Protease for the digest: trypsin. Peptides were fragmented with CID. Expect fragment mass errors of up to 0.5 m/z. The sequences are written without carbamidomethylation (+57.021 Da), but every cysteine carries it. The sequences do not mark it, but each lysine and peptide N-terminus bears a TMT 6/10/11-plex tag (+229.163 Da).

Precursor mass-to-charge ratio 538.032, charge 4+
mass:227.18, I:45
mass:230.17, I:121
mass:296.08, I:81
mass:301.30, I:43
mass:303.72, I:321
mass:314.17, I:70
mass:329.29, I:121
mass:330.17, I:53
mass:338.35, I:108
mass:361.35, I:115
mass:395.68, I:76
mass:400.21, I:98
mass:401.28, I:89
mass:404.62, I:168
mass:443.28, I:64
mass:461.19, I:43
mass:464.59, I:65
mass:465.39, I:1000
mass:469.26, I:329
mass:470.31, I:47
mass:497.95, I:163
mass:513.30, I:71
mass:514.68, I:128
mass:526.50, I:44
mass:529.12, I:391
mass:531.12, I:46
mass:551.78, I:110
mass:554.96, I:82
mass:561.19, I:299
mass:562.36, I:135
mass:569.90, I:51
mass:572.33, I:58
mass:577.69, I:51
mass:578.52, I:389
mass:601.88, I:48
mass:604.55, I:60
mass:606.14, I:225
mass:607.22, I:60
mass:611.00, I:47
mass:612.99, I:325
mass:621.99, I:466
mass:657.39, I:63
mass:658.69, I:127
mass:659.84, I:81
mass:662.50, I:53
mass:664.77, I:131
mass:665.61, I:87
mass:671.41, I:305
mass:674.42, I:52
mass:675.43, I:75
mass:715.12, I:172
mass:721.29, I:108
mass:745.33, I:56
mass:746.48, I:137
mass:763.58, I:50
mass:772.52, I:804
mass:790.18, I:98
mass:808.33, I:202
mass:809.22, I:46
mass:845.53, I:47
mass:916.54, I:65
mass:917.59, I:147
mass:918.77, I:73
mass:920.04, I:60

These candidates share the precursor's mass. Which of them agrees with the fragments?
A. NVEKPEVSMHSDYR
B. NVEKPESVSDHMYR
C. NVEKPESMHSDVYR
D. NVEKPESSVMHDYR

The answer is NVEKPESVSDHMYR, option B.

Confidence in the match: 0.99
Peak assignments: b4^2 465.39, b10^2 772.52, b7^2 621.99, b6^2 578.52, y3 469.26, b7-H2O^2 612.99, b8^2 671.41, b11^3 561.19, y4 606.14, y6 808.33, b9^2 715.12, y6^2 404.62, y8^2 497.95, y5^2 361.35, y2 338.35, y5 721.29, b2 443.28, y4 13C 607.22, b3 572.33, y3 13C 470.31, y10^2 611.00, y6 13C 809.22